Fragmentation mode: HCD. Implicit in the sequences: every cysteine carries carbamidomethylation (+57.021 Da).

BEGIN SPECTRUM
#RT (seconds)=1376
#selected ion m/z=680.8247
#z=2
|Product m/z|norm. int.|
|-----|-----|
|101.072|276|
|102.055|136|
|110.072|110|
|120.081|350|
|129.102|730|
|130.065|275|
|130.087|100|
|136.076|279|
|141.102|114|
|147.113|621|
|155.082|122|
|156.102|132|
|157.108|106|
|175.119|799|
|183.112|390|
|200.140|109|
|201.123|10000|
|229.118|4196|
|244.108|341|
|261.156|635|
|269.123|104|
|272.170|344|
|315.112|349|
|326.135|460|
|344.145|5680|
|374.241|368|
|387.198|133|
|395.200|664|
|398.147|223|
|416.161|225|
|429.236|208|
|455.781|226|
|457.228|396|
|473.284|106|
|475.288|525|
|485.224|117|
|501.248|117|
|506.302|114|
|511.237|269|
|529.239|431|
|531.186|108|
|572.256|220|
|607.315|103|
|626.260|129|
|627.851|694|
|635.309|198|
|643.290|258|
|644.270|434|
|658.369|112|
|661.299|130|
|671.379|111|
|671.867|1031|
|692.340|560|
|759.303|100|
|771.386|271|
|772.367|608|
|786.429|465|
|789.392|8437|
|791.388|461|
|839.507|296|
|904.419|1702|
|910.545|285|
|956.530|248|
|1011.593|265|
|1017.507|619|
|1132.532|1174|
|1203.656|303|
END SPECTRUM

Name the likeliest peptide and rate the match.
DIDLDPGCTLNK
Probability: 99%

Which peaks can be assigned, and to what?
129.102 (y1-H2O), 130.087 (y1-NH3), 147.113 (y1), 155.082 (internal-PG), 201.123 (a2), 229.118 (b2), 261.156 (y2), 315.112 (internal-PGC), 326.135 (b3-H2O), 344.145 (b3), 374.241 (y3), 395.200 (y7++), 416.161 (internal-PGCT), 429.236 (a4), 457.228 (b4), 475.288 (y4), 572.256 (b5), 643.290 (internal-PGCTLN), 692.340 (y6), 771.386 (y7-H2O), 772.367 (y7-NH3), 789.392 (y7), 904.419 (y8), 1017.507 (y9), 1132.532 (y10)

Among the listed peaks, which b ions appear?
b2, b3, b4 and b5.